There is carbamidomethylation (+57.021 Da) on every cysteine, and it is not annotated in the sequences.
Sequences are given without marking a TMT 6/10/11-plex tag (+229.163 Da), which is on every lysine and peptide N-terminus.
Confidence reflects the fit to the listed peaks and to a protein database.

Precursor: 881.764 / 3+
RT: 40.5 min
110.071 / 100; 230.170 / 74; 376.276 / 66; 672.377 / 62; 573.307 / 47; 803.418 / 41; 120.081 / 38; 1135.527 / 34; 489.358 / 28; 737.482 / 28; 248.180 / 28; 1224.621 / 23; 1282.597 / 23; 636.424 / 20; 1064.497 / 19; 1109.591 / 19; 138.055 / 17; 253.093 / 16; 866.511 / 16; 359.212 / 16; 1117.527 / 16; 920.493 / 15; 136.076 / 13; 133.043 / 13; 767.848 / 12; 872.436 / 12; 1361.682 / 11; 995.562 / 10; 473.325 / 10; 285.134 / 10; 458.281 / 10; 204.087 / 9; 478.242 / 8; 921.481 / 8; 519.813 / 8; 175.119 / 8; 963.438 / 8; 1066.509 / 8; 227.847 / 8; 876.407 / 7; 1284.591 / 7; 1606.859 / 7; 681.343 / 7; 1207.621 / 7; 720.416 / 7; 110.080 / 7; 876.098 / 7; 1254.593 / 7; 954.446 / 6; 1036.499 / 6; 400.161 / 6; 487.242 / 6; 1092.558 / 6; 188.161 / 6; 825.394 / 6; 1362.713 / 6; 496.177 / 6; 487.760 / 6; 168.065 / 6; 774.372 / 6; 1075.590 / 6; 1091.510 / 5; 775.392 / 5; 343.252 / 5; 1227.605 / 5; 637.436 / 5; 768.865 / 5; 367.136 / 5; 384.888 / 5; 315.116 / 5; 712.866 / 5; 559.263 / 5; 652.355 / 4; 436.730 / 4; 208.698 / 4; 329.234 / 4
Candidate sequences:
1) EVDVMCTAFHDNEETFLK (0.99)
Modifications: only the fixed ones; Chemical formula: C110[13C]8H181N25[15N]2O37S2; Monoisotopic mass: 2642.2762 Da; Explained intensity: 72%; Source protein: Albumin (ALB, P02768); Residues: 143-160; Species: Homo sapiens; Precursor neutral mass: 2642.270 Da; Termini: one end was not made by the enzyme; Stretches of unproven order: none
Peak labels: y1 = 376.276 | y2 = 489.358 | y3 = 636.424 | y4 = 737.482 | y5 = 866.511 | y6 = 995.562 | y7 = 1109.591 | y8 = 1224.621 | y9 = 1361.682 | y9++ = 681.343 | b1 = 359.212 | b2 = 458.281 | b3 = 573.307 | b4 = 672.377 | b5 = 803.418 | b6 = 963.438 | b7 = 1064.497 | b8 = 1135.527 | b9 = 1282.597 | b11++ = 767.848 | y7-NH3 = 1092.558 | y8-NH3 = 1207.621 | b8-H2O = 1117.527 | a7 = 1036.499 | p-NH3+++ = 876.098 | internal HD = 253.093 | internal FH = 285.134 | internal HDN = 367.136 | internal FHD = 400.161 | internal HDNE = 496.177 | imm. H = 110.071 | imm. F = 120.081 | imm. C(cam) = 133.043 | whole tag = 230.170

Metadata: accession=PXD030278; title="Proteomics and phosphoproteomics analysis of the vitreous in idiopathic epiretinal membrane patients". Source organism: Homo sapiens. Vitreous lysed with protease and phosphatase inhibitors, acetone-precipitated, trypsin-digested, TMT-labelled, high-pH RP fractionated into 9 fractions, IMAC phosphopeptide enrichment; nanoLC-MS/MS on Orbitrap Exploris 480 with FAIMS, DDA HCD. Conditions of this sample: material: vitreous humor. Cleaved with trypsin. Which instrument and fragmentation? Orbitrap Exploris 480 and HCD.